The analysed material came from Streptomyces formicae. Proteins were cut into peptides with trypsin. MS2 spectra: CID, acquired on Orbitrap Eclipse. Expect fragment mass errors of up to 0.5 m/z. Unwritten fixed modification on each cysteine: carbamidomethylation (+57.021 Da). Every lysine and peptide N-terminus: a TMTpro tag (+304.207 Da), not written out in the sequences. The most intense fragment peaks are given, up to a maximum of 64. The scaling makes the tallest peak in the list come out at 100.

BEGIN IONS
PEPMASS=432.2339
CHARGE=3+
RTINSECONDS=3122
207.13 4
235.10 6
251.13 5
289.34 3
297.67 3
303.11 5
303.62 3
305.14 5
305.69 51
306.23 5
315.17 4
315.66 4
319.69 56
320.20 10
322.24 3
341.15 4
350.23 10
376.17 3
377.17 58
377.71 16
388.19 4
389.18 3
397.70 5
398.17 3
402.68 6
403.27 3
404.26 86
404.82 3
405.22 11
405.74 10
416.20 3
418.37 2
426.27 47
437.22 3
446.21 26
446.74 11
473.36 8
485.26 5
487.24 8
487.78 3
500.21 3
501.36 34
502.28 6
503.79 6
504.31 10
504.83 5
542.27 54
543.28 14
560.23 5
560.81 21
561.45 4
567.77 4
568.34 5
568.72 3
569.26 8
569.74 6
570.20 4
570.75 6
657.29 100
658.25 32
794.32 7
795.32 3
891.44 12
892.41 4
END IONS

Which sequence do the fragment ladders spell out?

Since the precursor at m/z 432.2339 has charge 3+, its neutral mass is 1293.680 Da.

We read the y series from the C-terminus, starting from water plus a proton (19.018):
y2 322.24: +303.22 = tentatively F + R, or M(+15.99) + R, order unknown
y3 485.26: +163.02 = Y
y4 542.27: +57.01 = G
y5 657.29: +115.02 = D
y6 794.32: +137.03 = H
y7 891.44: +97.12 = P
Difference between MH+ and the last y ion: 403.25 = V with the terminal +304.21

From a start of one proton (1.007), the b ions read from the N-terminal end:
b1 404.26: +403.25 = V with the terminal +304.21
b2 501.36: +97.10 = P

These singly charged ions give only part of the sequence: VPHDGY(303.22 Da).

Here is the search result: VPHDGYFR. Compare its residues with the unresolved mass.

- FR: calculated 303.170, observed 303.22
The peptide's calculated mass is 1293.679 Da.

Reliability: 0.99
What each peak is: y(5) = 657.29; b(1) = 404.26; b(4)^2 = 377.17; b(3)^2 = 319.69; y(4) = 542.27; parent-H2O^3 = 426.27; b(2) = 501.36; y(5) iso1 = 658.25; y(7)^2 = 446.21; b(7)^2 = 560.81; y(4) iso1 = 543.28; y(7) = 891.44; b(5)^2 = 405.74; b(6)^2 = 487.24; a(2) = 473.36; y(6) = 794.32; b(2) iso1 = 502.28; y(3) = 485.26; y(6)^2 = 397.70; y(2)-NH3 = 305.14; y(7) iso1 = 892.41; y(6) iso1 = 795.32; y(2) = 322.24